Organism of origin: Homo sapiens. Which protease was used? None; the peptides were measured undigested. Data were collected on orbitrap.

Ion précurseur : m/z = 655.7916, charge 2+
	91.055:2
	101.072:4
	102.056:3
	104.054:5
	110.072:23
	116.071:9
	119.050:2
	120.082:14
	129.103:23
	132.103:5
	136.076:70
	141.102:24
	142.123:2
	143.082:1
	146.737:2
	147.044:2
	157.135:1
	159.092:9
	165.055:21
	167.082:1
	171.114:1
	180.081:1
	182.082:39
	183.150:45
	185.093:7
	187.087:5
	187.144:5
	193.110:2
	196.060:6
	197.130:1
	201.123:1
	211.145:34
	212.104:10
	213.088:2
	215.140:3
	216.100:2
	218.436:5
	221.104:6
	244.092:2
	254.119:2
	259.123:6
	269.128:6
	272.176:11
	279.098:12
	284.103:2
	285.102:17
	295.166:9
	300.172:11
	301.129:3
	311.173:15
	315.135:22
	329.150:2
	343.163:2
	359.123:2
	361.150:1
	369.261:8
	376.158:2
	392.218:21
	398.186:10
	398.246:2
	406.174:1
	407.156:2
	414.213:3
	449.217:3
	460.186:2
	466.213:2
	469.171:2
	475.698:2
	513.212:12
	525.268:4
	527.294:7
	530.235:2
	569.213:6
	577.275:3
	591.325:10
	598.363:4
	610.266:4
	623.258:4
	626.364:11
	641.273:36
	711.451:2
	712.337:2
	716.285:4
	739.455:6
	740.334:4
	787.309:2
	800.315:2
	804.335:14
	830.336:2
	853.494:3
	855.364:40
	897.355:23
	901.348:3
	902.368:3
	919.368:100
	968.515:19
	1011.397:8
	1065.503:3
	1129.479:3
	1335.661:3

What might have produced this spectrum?
HM(ox)IDQYDPLY
Estimated probability: 99%

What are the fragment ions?
imm Q 101.072; imm M 104.054; imm H 110.072; imm Y 136.076; y1 182.082; b2-CH4SO 221.104; b2 285.102; y2 295.166; int(M(ox)ID) 376.158; y3 392.218; b3 398.186; int(DQY) 407.156; b4-CH4SO 449.217; b7^2+ 460.186; b4 513.212; b5-CH4SO 577.275; b5-H2O 623.258; b5 641.273; b6-CH4SO 740.334; b6-NH3 787.309; b6 804.335; b7-CH4SO 855.364; b7-H2O 901.348; b7 919.368; b9-CH4SO 1065.503